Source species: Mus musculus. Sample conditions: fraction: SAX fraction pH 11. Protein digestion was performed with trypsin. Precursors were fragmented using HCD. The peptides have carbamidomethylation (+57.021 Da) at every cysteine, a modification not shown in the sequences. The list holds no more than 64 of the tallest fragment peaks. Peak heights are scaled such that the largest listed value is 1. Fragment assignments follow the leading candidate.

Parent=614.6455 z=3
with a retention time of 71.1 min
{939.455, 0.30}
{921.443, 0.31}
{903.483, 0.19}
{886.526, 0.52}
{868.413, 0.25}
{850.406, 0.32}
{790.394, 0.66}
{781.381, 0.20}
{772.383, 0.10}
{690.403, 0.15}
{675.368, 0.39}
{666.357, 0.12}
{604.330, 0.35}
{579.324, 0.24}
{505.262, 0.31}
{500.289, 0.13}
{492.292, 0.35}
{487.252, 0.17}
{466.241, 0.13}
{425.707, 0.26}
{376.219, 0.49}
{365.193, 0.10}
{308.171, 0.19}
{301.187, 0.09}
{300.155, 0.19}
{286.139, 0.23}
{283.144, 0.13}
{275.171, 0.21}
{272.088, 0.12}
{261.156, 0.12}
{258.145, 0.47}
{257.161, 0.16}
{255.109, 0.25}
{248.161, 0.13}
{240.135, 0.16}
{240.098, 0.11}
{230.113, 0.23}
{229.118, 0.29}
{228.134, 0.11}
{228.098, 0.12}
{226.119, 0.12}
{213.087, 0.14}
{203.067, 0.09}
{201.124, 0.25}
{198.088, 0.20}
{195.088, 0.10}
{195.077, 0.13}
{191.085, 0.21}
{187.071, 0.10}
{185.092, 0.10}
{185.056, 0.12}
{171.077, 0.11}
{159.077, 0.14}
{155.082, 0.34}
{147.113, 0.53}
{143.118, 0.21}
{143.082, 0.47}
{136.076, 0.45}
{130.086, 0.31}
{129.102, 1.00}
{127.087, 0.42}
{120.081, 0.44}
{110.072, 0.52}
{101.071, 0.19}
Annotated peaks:
147.11: y1 +K
275.17: y2 +Q
376.22: y3 +T
505.26: y4 +E
604.33: y5 +V
675.37: y6 +A
790.39: y7 +D
903.48: y8 +L
308.17: b3 +VAH
365.19: b4 +G
466.24: b5 +T
579.32: b6 +L
666.36: b7 +S
781.38: b8 +D
868.41: b9 +S
939.46: b10 +A
129.10: y1-H2O
130.09: y1-NH3
257.16: y2-H2O
258.15: y2-NH3
487.25: y4-H2O
772.38: y7-H2O
850.41: b9-H2O
425.71: b9-H2O^2
921.44: b10-H2O
143.12: a2
159.08: GT internal
185.06: SD-H2O internal
187.07: DA internal
195.09: HG internal
201.12: LS internal
203.07: SD internal
229.12: LD internal
230.11: TQ internal
286.14: DAV internal
300.16: ALD internal
101.07: immonium Q
110.07: immonium H
Possible peptides:
1. VAHGTLSDSALDAVETQK: 99%
Modifications: none
Intensity explained: 65%
Cleavages seen: 15 of 17
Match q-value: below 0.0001
From protein: Germinal-center associated nuclear protein (Mcm3ap, Q9WUU9)
Residues: 1423-1440
Protein's organism: Mus musculus
Measured neutral mass: 1840.915 Da
Order taken from the database: V1-H3